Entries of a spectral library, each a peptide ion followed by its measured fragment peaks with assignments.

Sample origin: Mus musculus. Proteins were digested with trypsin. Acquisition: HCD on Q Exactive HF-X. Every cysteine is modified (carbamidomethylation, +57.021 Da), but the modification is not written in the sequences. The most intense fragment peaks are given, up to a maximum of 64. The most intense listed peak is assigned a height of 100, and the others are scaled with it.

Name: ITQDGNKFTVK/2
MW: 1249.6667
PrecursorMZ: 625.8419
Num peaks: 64
101.071 24 Imm-Q
104.054 9
110.072 14
120.081 14 Imm-F
129.102 47 y1-H2O
130.087 17 y1-NH3
133.043 10
136.076 14
142.123 9
147.113 45 y1
158.101 9
171.113 25
173.129 38
175.119 18
187.144 39 a2
197.129 10 b2-H2O
199.108 25
199.181 29
201.124 24
203.122 47
205.117 11
215.139 30 b2
227.176 9
230.114 10
231.117 13
234.124 14
246.182 12 y2
327.205 9
347.230 10 y3
494.301 9 y4
501.752 9
509.760 42
510.260 69 y9-NH3++
510.756 100
518.775 27 y9++
525.784 15
560.293 12 y10-H2O++
563.294 21
569.299 84 y10++
616.835 19 precursor-H2O++
632.337 18
634.365 34
662.331 17
733.436 9
793.461 29 y7
806.415 10
820.398 16
821.401 25
822.403 35
908.484 35 y8
910.434 9
921.451 10
922.453 17
923.451 27
949.511 9
1018.509 17
1019.512 37 y9-NH3
1020.506 52
1021.496 13
1025.455 27
1036.541 23 y9
1050.561 23
1137.593 10 y10
1138.574 9
Confidence: very high, 99%

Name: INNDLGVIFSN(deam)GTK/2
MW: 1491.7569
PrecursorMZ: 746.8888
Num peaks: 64
101.071 10
102.056 13
110.072 26
120.081 100 Imm-F
129.102 43 y1-H2O
130.087 11 y1-NH3
133.043 9
136.076 27
147.113 19 y1
159.093 14
162.092 8
175.119 25
183.113 17
187.144 8
200.140 14 a2
201.088 16
201.124 10
207.113 22
211.108 10 b2-NH3
216.001 13
228.135 30 b2
235.108 9
299.173 12
305.183 12 y3
307.144 19
344.119 12 internal NND
375.199 11 y7-H2O++
405.215 17
420.212 10 y4
440.177 9 b4-NH3
457.204 19 b4
470.225 11
476.247 13
487.256 10
507.244 15 y5
528.772 9
537.775 10
636.278 44
652.012 9
652.340 21
653.329 13
654.309 25 y6
689.843 26
719.386 13
751.304 69
767.396 31 y7
850.371 49
866.460 13 y8
874.432 16
923.484 48 y9
953.461 8
961.411 9
973.511 13
977.522 14
979.416 50
1036.572 14 y10
1047.553 12
1050.453 55
1056.535 27 b10-NH3
1072.613 9
1074.551 26
1163.539 10
1185.696 16
1265.638 15 y12
Confidence: very high, 98%